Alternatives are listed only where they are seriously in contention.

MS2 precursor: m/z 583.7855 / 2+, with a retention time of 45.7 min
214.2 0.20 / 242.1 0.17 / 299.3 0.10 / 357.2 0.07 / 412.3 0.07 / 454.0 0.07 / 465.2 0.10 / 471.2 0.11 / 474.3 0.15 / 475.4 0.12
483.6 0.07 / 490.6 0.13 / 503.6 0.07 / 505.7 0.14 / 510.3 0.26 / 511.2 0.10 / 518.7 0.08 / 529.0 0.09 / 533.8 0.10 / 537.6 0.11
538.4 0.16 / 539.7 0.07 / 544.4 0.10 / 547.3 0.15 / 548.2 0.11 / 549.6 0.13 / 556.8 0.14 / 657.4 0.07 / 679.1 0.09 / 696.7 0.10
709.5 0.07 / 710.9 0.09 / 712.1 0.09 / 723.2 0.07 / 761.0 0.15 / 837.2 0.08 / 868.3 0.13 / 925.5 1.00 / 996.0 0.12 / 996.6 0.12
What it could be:
1) (cam)-LAGGDWFTSR: highly likely, 85%
PTMs: carbamidomethylation on the N-terminus | Formula: C52H75N15O16 | Monoisotopic mass: 1165.5516 Da | Error: +4.1 ppm | Matched intensity: 43% | Cleavages seen: 5 of 9 | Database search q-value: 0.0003 | Protein: Serine/threonine-protein phosphatase 2A 65 kDa regulatory subunit A alpha isoform (Ppp2r1a, Q76MZ3) | Residues: 135-144 | Neutral mass: 1165.556 Da | Order not fixed by the main ion series: G4-D5, F7-R10
Peak assignments:
a(2) 214.2
b(2) 242.1
b(3) 299.3
b(5) 471.2
y(4) 510.3
y(4) isotope 511.2
b(6) 657.4
y(7) 868.3
y(8) 925.5
y(9) 996.6

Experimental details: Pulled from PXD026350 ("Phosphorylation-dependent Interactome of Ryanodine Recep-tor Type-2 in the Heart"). The sample under study is from Mus musculus. Experimental condition: material: heart ventricle lysate. Digestion was done with trypsin. Spectra from LTQ Orbitrap Discovery, fragmentation method CID. Low-resolution MS/MS; allow 0.5 m/z on fragment masses.